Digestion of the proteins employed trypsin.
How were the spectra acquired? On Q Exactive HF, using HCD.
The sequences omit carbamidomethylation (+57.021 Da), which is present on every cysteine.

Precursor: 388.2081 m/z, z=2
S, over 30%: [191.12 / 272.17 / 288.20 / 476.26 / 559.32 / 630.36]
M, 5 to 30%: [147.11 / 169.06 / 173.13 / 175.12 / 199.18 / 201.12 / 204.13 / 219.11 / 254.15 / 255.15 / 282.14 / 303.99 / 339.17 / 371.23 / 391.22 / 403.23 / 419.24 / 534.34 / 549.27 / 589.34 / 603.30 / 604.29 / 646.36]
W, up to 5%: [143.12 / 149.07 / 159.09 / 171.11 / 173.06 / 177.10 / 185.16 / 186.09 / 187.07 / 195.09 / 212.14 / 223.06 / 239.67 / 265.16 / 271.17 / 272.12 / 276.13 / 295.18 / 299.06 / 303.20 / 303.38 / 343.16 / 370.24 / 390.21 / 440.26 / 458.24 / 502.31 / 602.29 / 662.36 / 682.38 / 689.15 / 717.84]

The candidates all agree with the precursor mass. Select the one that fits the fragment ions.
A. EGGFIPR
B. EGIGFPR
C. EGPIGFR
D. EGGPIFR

B
Looking at matched b and y ions, we get 6 for A, 8 for B, 5 for C and 5 for D.

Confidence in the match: 0.99
Identified fragments: 476.26 is y4 | 272.17 is y2 | 175.12 is y1 | 419.24 is y3 | 282.14 is b3-H2O | 339.17 is b4-H2O | 169.06 is b2-H2O | 255.15 is y2-NH3 | 646.36 is y6 | 589.34 is y5 | 187.07 is b2 | 295.18 is y5^2